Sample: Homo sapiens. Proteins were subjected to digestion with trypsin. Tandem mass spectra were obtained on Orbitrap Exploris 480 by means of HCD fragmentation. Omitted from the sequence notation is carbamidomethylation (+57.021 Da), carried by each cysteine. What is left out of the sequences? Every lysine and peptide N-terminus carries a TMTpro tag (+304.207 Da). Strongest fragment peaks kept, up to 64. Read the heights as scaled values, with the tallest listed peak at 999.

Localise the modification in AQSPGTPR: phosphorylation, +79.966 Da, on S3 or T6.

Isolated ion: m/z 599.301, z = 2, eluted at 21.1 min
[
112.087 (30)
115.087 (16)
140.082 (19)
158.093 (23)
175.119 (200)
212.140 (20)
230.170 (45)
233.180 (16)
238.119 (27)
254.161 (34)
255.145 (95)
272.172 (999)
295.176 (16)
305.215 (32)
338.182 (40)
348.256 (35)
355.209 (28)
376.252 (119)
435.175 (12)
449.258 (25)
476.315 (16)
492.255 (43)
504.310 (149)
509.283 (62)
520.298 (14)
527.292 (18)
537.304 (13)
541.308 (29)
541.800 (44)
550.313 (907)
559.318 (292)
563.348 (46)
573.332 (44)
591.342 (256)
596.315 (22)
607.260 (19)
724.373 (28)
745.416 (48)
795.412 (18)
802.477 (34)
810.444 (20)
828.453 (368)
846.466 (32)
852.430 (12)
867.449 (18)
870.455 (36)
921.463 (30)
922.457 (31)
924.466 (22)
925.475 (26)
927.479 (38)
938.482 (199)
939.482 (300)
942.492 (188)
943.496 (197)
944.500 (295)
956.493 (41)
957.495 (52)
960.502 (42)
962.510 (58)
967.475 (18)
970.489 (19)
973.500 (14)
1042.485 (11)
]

b3 at 591.342, y5 at 607.260 and b5 at 745.416: consistent with T6, not with S3. The site turns out to be T6: AQSPGT(ph)PR.

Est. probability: 0.99
Marked peaks:
- 175.119: y1
- 272.172: y2
- 607.260: y5
- 376.252: b1
- 504.310: b2
- 591.342: b3
- 745.416: b5
- 158.093: y1-NH3
- 254.161: y2-H2O
- 255.145: y2-NH3
- 355.209: y3-H3PO4
- 435.175: y3-H2O
- 509.283: y5-H3PO4
- 596.315: y6-H3PO4
- 724.373: y7-H3PO4
- 573.332: b3-H2O
- 828.453: b6-H3PO4
- 348.256: a1
- 476.315: a2
- 563.348: a3
- 550.313: precursor-H3PO4^2
- 112.087: immonium R-NH3
- 305.215: intact tag